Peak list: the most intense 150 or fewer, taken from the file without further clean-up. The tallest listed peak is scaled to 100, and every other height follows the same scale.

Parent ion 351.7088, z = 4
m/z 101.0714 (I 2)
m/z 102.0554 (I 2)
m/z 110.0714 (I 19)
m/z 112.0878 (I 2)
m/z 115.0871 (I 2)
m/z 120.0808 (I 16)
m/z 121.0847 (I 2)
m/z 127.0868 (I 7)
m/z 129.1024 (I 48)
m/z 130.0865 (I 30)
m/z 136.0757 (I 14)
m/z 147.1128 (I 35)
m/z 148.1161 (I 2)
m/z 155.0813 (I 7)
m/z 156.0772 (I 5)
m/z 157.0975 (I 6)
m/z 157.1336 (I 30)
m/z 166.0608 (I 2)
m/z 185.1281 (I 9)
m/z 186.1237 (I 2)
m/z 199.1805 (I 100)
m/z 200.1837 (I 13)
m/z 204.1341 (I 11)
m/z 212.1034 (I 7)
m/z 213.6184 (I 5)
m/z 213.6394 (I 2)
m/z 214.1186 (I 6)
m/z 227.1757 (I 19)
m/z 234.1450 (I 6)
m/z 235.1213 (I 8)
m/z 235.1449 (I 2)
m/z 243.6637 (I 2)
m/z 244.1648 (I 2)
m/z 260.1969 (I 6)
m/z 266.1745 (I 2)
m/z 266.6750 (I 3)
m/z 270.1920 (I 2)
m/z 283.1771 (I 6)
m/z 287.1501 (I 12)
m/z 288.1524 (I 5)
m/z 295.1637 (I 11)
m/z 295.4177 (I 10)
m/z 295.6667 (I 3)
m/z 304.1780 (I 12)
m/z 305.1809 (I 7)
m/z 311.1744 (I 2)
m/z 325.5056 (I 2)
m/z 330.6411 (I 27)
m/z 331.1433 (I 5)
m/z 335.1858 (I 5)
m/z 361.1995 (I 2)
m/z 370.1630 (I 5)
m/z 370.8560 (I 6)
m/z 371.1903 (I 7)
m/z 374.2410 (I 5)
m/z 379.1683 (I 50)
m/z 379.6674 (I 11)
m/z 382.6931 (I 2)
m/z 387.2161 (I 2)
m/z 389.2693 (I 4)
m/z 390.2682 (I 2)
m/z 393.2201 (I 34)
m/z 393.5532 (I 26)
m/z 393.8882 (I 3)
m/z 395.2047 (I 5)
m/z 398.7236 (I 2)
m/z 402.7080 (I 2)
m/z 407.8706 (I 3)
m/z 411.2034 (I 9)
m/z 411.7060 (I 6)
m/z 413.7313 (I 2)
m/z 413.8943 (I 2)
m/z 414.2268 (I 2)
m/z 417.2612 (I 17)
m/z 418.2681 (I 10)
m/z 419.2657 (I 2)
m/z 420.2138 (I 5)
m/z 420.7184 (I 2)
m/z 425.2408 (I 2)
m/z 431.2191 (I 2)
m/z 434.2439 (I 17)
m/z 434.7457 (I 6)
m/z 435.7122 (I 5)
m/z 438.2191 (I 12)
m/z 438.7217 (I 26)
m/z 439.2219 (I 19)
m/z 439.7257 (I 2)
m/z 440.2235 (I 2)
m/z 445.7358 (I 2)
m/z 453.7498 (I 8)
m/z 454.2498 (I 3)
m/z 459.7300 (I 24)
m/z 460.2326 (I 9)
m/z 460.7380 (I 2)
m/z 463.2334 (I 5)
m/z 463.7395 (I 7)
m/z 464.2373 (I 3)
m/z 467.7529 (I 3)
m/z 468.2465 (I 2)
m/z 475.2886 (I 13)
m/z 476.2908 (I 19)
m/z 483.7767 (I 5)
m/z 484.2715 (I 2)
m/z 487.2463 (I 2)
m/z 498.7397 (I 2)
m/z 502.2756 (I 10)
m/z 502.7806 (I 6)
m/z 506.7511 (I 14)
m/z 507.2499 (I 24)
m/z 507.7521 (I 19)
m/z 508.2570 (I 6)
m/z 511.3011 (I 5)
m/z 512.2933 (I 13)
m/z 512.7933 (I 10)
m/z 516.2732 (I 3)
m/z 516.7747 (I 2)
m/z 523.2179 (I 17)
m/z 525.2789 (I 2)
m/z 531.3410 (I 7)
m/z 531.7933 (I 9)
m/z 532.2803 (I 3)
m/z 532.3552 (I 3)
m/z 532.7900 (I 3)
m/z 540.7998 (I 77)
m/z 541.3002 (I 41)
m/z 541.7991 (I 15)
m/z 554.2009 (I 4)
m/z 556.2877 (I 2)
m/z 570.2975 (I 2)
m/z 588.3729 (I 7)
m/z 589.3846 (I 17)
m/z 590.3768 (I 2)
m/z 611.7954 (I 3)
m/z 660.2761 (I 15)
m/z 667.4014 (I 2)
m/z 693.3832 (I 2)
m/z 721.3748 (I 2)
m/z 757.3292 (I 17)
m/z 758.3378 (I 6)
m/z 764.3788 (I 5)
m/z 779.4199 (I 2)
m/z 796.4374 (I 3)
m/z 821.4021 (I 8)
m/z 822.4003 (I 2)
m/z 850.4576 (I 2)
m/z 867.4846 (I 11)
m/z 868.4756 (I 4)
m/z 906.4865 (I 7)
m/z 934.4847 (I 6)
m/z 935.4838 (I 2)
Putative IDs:
* IIPGGVAERHGGLK	99%
Modifications: none | Taxon: Mus musculus | Neutral mass: 1402.806 Da | Order not fixed by the main ion series: none
Peak assignments:
y1 +K 147.1128
y2 +L 260.1969
y4 +GG 374.2410
y5 +H 511.3011
y6 +R 667.4014
y7 +E 796.4374
y7++ 398.7236
y8 +A 867.4846
y8++ 434.2439
y9++ +V 483.7767
y10++ +G 512.2933
y11++ +G 540.7998
y12+++ +P 393.2201
b2 +II 227.1757
y1-H2O 129.1024
y1-NH3 130.0865
y7-NH3 779.4199
y8-NH3 850.4576
y8-H2O++ 425.2408
y11-H2O++ 531.7933
y11-NH3++ 532.2803
a2 199.1805
int. PGG 212.1034
int. GGV 214.1186
int. PGGV 311.1744
immonium E 102.0554
immonium H 110.0714
immonium R-NH3 112.0878
y1 isotope 148.1161
a2 isotope 200.1837
y12+++ isotope 393.5532
y12+++ 2nd isotope 393.8882
y8++ isotope 434.7457
y10++ isotope 512.7933
y11++ isotope 541.3002
y11++ 2nd isotope 541.7991

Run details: The sample was prepared from Mus musculus. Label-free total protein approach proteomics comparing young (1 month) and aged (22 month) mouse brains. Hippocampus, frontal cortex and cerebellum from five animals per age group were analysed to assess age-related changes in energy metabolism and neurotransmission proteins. Digestion enzyme: trypsin. The instrument in this experiment was Q Exactive HF; ions were fragmented by HCD.